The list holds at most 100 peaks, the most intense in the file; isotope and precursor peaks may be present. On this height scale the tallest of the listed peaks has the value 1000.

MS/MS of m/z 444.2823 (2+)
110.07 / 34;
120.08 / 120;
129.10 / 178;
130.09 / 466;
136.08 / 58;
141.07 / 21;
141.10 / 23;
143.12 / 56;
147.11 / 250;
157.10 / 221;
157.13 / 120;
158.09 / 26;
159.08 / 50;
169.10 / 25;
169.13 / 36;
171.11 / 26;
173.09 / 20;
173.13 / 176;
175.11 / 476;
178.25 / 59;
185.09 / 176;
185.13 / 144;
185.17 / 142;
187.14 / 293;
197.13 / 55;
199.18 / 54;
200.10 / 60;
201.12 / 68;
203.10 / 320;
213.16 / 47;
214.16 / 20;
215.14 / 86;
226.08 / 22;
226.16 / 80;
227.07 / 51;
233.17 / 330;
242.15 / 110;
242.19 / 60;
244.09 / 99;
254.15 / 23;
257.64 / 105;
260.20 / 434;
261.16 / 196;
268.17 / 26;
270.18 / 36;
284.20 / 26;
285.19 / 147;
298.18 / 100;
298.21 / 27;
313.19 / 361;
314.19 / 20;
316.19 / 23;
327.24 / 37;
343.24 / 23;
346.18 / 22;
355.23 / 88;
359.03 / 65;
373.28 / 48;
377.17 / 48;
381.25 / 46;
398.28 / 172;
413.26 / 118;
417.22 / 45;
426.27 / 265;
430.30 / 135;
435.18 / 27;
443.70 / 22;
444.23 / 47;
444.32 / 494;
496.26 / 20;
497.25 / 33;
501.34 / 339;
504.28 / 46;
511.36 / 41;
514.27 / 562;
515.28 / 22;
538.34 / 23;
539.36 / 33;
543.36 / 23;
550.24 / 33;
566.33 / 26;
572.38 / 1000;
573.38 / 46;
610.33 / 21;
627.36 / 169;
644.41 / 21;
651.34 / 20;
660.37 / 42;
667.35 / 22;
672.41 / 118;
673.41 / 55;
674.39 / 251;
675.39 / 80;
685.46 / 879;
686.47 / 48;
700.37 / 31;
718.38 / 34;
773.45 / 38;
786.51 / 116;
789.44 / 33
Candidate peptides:
#1 TTIAAGLIK: 0.99
Mods: none
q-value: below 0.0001
Order not shown by the fragments: none
Assigned peaks: 147.11 is y(1) | 260.20 is y(2) | 373.28 is y(3) | 430.30 is y(4) | 501.34 is y(5) | 572.38 is y(6) | 685.46 is y(7) | 343.24 is y(7)²⁺ | 786.51 is y(8) | 203.10 is b(2) | 316.19 is b(3) | 129.10 is y(1)-H2O | 130.09 is y(1)-NH3 | 242.19 is y(2)-H2O | 185.09 is b(2)-H2O | 298.18 is b(3)-H2O | 175.11 is a(2) | 143.12 is int(GL-CO) | 157.13 is int(IA-CO) | 171.11 is int(GL) | 185.13 is int(IA) | 187.14 is int(TI-CO) | 197.13 is int(TI-H2O) | 200.10 is int(AAG) | 215.14 is int(TI) | 242.15 is int(AGL) | 284.20 is int(GLI) | 313.19 is int(IAAG) | 355.23 is int(AGLI) | 573.38 is y(6) iso1

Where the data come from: This one is from Moorella thermoacetica ATCC 39073. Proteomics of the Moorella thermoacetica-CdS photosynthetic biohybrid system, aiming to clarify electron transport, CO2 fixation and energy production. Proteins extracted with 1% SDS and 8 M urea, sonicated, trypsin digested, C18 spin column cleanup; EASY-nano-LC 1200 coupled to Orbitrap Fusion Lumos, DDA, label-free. Conditions of this sample: strain: ATCC 39073. Cleaved with trypsin. Note that the data were acquired on Orbitrap Fusion Lumos with HCD fragmentation.